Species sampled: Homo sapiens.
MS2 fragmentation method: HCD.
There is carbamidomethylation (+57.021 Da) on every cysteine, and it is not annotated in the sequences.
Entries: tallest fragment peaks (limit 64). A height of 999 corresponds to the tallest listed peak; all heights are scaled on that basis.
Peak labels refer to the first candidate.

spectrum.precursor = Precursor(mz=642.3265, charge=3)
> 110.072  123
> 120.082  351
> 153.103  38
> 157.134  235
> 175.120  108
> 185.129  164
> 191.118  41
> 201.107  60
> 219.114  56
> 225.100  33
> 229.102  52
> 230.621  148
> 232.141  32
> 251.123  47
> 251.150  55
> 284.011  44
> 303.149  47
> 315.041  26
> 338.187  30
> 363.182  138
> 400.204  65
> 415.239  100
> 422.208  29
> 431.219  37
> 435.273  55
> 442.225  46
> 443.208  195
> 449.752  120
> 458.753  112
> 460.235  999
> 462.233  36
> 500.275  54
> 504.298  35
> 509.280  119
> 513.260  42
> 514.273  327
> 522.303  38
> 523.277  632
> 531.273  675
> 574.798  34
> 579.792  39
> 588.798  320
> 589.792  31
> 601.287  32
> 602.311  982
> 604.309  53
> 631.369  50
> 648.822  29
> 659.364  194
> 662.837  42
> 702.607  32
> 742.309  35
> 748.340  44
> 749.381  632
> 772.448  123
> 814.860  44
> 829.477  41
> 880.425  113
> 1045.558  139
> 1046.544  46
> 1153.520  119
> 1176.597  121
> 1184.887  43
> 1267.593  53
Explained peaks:
mz,ion
175.120,y1 +R
232.141,y2 +G
363.182,y3 +M
460.235,y4 +P
230.621,y4++
531.273,y5 +A
602.311,y6 +A
749.381,y7 +F
880.425,y8 +M
1153.520,y11 +GSE
185.129,b2 +AL
435.273,b4 +LH
522.303,b5 +S
659.364,b6 +H
772.448,b7 +L
829.477,b8 +G
415.239,b8++
458.753,b9++ +S
1045.558,b10 +E
523.277,b10++
1176.597,b11 +M
588.798,b11++
442.225,y4-H2O
443.208,y4-NH3
504.298,b5-H2O
449.752,b9-H2O++
514.273,b10-H2O++
579.792,b11-H2O++
157.134,a2
631.369,a6
191.118,int FA-CO
201.107,int PM-CO
219.114,int FA
225.100,int HS
229.102,int PM
251.150,int LH
338.187,int LHS
110.072,imm H
120.082,imm F
Interpretation: ALLHSHLGSEMFAAPMGR [high]
Theoretical neutral mass: 1923.9448 Da
Mass error: +6.7 ppm
Intensity explained: 88%
Backbone bonds with an ion: 15 of 17
Protein: Sphingosine kinase 1 (SPHK1, Q9NYA1)
Residues: 262-279
Taxon: Homo sapiens
Measured neutral mass: 1923.958 Da
Stretches of unproven order: A1-L2, L3-H4